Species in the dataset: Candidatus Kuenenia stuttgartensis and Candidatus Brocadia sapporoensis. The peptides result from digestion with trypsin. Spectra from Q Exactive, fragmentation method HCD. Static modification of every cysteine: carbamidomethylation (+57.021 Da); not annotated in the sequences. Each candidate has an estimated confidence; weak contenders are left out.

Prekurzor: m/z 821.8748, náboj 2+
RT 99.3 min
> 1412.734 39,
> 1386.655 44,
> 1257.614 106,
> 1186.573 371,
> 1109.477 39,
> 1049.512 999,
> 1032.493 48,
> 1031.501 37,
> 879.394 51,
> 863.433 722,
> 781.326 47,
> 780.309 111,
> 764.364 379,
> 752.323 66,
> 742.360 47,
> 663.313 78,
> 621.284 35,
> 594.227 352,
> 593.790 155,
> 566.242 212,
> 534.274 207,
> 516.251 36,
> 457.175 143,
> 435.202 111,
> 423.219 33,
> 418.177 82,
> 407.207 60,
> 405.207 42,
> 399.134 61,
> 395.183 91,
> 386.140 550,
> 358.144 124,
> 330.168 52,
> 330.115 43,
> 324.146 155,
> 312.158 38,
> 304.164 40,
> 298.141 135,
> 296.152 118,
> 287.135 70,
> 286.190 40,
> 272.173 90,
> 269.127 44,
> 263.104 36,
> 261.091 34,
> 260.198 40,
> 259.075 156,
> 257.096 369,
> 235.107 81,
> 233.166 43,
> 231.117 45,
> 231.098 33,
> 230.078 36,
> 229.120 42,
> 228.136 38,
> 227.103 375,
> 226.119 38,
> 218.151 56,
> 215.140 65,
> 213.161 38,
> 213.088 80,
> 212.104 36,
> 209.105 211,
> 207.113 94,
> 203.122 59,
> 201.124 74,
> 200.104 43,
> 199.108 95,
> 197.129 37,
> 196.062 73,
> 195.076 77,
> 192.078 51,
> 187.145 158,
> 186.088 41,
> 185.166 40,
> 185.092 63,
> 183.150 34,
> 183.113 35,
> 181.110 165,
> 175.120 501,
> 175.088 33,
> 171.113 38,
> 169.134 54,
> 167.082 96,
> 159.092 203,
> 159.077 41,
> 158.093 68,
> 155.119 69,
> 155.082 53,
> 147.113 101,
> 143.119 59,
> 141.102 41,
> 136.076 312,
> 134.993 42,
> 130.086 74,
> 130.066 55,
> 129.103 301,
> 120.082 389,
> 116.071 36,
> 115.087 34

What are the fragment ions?
158.093,y1-NH3
159.092,immonium W
175.120,y1
181.110,int(AH-CO)
183.113,int(VT-H2O)
199.108,int(PE-CO)
201.124,int(VT)
203.122,int(VM-CO)
209.105,int(AH)
213.088,int(TE-H2O)
227.103,int(PE)
229.120,int(EV)
231.098,int(TE)
231.117,int(VM)
257.096,b2
261.091,int(ME)
287.135,y2-NH3
296.152,int(HW-CO)
298.141,int(PEA)
304.164,y2
312.158,int(VTE-H2O)
324.146,int(HW)
330.168,int(VTE)
358.144,a3
386.140,b3
395.183,int(AHW)
418.177,y3-NH3
423.219,y7-H2O(2+)
435.202,y3
457.175,b4
516.251,int(WVTE)
534.274,y4
593.790,y9(2+)
621.284,int(PEAHW)
663.313,y5
742.360,y12(2+)
752.323,a6
764.364,y6
780.309,b6
863.433,y7
879.394,b7
1031.501,y8-H2O
1032.493,y8-NH3
1049.512,y8
1109.477,b9
1186.573,y9
1257.614,y10
1386.655,y11

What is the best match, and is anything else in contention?
[+27.9949]-MPEAHWVTEVMER, fairly confident, 90%

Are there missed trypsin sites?
None.

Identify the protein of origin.
Nitrite oxidoreductase subunit A (narG, Q1PZD8, Kuenenia stuttgartiensis), residues 314 to 326.